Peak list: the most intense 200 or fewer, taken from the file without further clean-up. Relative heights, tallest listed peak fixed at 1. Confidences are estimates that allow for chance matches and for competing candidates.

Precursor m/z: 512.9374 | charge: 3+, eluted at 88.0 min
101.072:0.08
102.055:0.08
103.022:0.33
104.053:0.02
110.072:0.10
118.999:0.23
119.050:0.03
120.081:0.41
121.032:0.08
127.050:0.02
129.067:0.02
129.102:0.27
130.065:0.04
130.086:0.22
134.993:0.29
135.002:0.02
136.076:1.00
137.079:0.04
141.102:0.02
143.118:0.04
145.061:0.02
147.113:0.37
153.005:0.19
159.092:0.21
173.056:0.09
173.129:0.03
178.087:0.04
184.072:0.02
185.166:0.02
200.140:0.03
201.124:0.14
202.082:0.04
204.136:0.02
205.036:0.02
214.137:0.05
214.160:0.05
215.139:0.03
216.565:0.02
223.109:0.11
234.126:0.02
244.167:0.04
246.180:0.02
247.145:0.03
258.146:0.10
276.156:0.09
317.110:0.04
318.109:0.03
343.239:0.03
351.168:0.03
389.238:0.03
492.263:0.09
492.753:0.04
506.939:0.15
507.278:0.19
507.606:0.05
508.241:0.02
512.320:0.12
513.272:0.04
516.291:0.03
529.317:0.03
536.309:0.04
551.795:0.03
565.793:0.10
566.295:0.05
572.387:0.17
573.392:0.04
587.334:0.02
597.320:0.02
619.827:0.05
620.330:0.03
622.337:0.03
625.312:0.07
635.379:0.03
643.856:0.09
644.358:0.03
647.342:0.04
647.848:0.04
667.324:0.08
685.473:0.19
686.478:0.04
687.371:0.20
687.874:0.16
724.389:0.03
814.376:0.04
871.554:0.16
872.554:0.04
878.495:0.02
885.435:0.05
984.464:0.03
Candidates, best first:
1) YSNDWWIGRLVK (confidence 0.99)
Mods: none
Precursor error: +1.2 ppm
Share of listed intensity explained: 48%
From protein: Voltage-dependent L-type calcium channel subunit beta-3 (Cacnb3, P54285)
Residues: 99-110
Measured neutral mass: 1535.790 Da
Order taken from the database: N3-D4, G8-L10
Peak assignments: 136.076: imm(Y), 147.113: y1, 129.102: y1-H2O, 130.086: y1-NH3, 159.092: imm(W), 687.371: y11++, 685.473: y6, 507.278: precursor-H2O+++ isotope, 572.387: y5, 687.874: y11++ isotope, 871.554: y7, 506.939: precursor-H2O+++, 223.109: a2, 643.856: y10++, 686.478: y6 isotope, 137.079: imm(Y) isotope, 872.554: y7 isotope, 573.392: y5 isotope, 202.082: internal SN, 317.110: internal SND, 529.317: y8++, 644.358: y10++ isotope, 343.239: y6++, 246.180: y2, 184.072: internal SN-H2O

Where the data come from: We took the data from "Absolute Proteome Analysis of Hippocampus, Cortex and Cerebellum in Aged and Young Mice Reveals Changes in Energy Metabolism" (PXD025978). This sample is of Mus musculus origin. Sample details: strain: C57BL/10J; extract: SDS lysate, MED FASP LysC and trypsin digest. Digestion was done with trypsin. Instrument: Q Exactive HF; fragmentation: HCD.